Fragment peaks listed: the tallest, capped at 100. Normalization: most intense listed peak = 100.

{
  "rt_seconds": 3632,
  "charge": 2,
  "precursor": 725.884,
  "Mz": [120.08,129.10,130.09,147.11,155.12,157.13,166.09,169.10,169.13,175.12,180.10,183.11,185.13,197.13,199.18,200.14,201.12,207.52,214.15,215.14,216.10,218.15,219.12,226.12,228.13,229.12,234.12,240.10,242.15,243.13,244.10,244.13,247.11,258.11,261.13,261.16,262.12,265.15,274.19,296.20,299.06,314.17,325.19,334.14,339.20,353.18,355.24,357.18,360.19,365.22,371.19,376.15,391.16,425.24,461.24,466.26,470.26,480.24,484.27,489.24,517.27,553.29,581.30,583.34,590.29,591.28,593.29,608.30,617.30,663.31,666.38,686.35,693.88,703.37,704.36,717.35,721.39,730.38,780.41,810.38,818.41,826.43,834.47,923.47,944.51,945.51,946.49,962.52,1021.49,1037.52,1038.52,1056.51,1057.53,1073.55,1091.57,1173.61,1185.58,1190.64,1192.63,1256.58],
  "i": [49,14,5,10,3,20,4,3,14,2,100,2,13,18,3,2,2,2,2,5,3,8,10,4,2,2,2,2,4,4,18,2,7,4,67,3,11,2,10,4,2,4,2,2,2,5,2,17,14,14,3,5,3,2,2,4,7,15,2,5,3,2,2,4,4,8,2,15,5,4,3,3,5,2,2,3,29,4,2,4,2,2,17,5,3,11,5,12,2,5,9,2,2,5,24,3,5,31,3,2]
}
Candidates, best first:
1. LM[Oxidation]VEQILQDFAK - 0.99
PTMs: oxidation on M2
Intensity explained: 59%
Backbone bonds with an ion: 10 of 11
Neutral mass: 1449.753 Da
Order not shown by the fragments: L1-M2
Peak annotations: F immonium (120.08) | y1-18 (129.10) | y1-17 (130.09) | y1 (147.11) | b2-64 (197.13) | y2-18 (200.14) | y2-17 (201.12) | internal QI-28 (214.15) | y2 (218.15) | internal M[Oxidation]V-28 (219.12) | internal VE (229.12) | internal EQ-18 (240.10) | internal QI (242.15) | internal M[Oxidation]V (247.11) | internal EQ (258.11) | b2 (261.13) | b3-64 (296.20) | internal DFA (334.14) | internal EQI-18 (353.18) | internal QIL (355.24) | internal VEQ (357.18) | b3 (360.19) | y3 (365.22) | internal EQI (371.19) | internal M[Oxidation]VE (376.15) | internal QDF (391.16) | b4-64 (425.24) | a4 (461.24) | internal VEQI (470.26) | y4 (480.24) | internal EQIL (484.27) | b4 (489.24) | b5-64 (553.29) | y5-18 (590.29) | y5-17 (591.28) | y5 (608.30) | b6-64 (666.38) | prec-64^2 (693.88) | y6-17 (704.36) | y6 (721.39) | b6 (730.38) | b7-17 (826.43) | y7 (834.47) | y8-17 (945.51) | y8 (962.52) | y9 (1091.57) | y10-17 (1173.61) | y10 (1190.64)

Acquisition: The digestion used trypsin. Measured on Q Exactive (HCD).